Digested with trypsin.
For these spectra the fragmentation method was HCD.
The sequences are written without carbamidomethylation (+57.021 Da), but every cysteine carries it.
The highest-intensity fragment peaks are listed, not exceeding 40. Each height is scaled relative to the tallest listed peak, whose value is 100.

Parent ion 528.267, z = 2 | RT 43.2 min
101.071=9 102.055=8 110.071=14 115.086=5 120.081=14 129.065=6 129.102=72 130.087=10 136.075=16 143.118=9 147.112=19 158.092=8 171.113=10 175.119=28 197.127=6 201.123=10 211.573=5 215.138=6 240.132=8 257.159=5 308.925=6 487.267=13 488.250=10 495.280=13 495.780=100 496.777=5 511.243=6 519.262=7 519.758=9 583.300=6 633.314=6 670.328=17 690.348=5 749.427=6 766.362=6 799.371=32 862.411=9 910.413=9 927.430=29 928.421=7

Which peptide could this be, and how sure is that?
KQESGFGFR [firm, 99%]

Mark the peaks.
175.119 y1
583.300 y5
670.328 y6
799.371 y7
927.430 y8
257.159 b2
158.092 y1-NH3
910.413 y8-NH3
240.132 b2-NH3
519.262 precursor-H2O++
519.758 precursor-NH3++
101.071 imm(Q)
102.055 imm(E)
120.081 imm(F)
928.421 y8 iso1

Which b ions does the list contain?
b2.